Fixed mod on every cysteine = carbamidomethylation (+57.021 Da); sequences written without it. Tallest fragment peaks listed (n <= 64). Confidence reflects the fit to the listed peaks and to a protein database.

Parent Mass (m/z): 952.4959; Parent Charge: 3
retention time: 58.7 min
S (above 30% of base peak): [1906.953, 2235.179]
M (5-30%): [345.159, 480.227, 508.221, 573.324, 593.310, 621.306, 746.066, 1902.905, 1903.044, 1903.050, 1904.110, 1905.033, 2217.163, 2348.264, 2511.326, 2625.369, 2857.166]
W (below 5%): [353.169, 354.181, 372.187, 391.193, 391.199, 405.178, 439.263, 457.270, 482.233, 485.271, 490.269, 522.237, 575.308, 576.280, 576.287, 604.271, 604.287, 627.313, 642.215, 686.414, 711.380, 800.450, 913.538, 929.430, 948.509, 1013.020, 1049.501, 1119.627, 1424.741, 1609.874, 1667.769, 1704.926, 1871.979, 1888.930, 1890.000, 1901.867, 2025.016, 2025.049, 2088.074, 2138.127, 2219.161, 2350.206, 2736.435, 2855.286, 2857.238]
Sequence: MVNYIPIEGMVSQ(deam)NVLNKIHNIQ(deam)AK
Est. probability: 20%
Close rivals: MVNYIPIEGMVSQ(deam)NVLNKIHN(deam)IQAK - 15%; MVNYIPIEGMVSQN(deam)VLNKIHNIQ(deam)AK - 10%; MVNYIPIEGMVSQNVLN(deam)KIHNIQ(deam)AK - 10%
Same sequence; the site is what is uncertain.
Precursor neutral mass: 2854.466 Da
Labelled peaks for the first candidate: y6+ at 711.380, y17++ at 948.509, y18+ at 2025.049, y18++ at 1013.020, y19+ at 2138.127, y20+ at 2235.179, y21+ at 2348.264, y22+ at 2511.326, y23+ at 2625.369, b3+ at 345.159, b4+ at 508.221, b5+ at 621.306, y20-H2O+ at 2217.163, a4+ at 480.227, a5+ at 593.310, int(NYI) at 391.199, int(VNYI) at 490.269, int(PIEGMV) at 627.313

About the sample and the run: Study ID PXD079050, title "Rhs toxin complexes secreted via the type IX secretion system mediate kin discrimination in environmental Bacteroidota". Source organism: Chryseobacterium nematophagum. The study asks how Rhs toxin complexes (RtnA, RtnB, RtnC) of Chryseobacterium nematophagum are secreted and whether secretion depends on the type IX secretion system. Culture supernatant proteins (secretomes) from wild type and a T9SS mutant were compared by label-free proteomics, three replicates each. The protease used was trypsin. Recorded on timsTOF HT.